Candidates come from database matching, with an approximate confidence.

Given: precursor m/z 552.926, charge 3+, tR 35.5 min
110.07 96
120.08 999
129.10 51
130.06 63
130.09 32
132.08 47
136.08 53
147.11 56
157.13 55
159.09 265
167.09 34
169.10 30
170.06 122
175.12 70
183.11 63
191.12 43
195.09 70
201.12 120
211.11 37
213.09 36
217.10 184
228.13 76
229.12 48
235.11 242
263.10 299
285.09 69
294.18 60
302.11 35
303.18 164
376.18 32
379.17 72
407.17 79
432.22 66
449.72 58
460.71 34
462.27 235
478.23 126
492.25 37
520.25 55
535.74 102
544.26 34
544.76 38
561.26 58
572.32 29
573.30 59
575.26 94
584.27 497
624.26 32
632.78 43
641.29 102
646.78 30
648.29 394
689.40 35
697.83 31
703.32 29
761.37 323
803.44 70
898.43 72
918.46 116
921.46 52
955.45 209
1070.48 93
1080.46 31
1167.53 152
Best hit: FDLNPDGHLSEEQR
Match confidence: near certain, 99%
Mods: none; Calculated monoisotopic mass: 1655.7540 Da; Intensity explained: 70%; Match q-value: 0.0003; From protein: Failed axon connections homolog (LOC116292858, A0A6P8HM51); Residues whose order the peaks leave open: F1-D2
Fragment matches:
110.07 96 H immonium
120.08 999 F immonium
129.10 51 unknown
130.06 63 unknown
130.09 32 unknown
132.08 47 unknown
136.08 53 unknown
147.11 56 unknown
157.13 55 unknown
159.09 265 unknown
167.09 34 internal-GH-CO
169.10 30 unknown
170.06 122 unknown
175.12 70 y1
183.11 63 internal-LS-H2O
191.12 43 unknown
195.09 70 internal-GH
201.12 120 internal-LS
211.11 37 unknown
213.09 36 internal-PD
217.10 184 unknown
228.13 76 internal-LN
229.12 48 internal-DL
235.11 242 a2
263.10 299 b2
285.09 69 unknown
294.18 60 unknown
302.11 35 unknown
303.18 164 y2
376.18 32 b3
379.17 72 unknown
407.17 79 internal-PDGH
432.22 66 y3
449.72 58 y7^2
460.71 34 unknown
462.27 235 unknown
478.23 126 y8^2
492.25 37 unknown
520.25 55 internal-PDGHL
535.74 102 y9^2
544.26 34 unknown
544.76 38 unknown
561.26 58 y4
572.32 29 unknown
573.30 59 unknown
575.26 94 y10-H2O^2
584.27 497 y10^2
624.26 32 unknown
632.78 43 y11-NH3^2
641.29 102 y11^2
646.78 30 unknown
648.29 394 y5
689.40 35 unknown
697.83 31 y12^2
703.32 29 unknown
761.37 323 y6
803.44 70 unknown
898.43 72 y7
918.46 116 unknown
921.46 52 unknown
955.45 209 y8
1070.48 93 y9
1080.46 31 unknown
1167.53 152 y10

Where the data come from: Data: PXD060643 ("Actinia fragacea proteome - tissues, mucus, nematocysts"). The sample analysed here came from Actinia fragacea. The sample: extract: SDT buffer protein extract, trypsin digest. enzyme=trypsin. Measurements were performed with Q Exactive HF as the instrument.